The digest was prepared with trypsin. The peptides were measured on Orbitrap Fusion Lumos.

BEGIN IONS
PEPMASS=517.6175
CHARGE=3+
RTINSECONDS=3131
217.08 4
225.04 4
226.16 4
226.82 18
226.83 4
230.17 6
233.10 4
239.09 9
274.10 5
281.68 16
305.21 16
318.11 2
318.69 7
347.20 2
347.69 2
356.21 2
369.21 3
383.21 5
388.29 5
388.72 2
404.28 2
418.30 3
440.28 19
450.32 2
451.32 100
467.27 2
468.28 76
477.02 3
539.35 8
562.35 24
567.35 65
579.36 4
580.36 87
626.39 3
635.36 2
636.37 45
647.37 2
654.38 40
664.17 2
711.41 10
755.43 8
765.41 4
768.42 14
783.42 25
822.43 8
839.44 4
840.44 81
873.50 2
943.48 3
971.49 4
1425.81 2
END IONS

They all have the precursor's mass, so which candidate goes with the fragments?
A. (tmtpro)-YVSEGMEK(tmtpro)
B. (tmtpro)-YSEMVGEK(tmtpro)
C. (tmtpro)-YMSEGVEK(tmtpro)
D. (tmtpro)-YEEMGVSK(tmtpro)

A, (tmtpro)-YVSEGMEK(tmtpro).

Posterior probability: 99%
Identified fragments:
  217.08 int. SE
  226.16 y1^2
  274.10 int. SEG
  281.68 y2-H2O^2
  305.21 cleaved tag
  318.11 int. EGM
  347.20 y3-H2O^2
  347.69 y3-NH3^2
  356.21 y3^2
  440.28 a1
  451.32 y1
  468.28 b1
  539.35 a2
  562.35 y2-H2O
  567.35 b2
  580.36 y2
  626.39 a3
  636.37 b3-H2O
  654.38 b3
  711.41 y3
  755.43 a4
  765.41 b4-H2O
  768.42 y4
  783.42 b4
  822.43 b5-H2O
  840.44 b5
  943.48 a6
  971.49 b6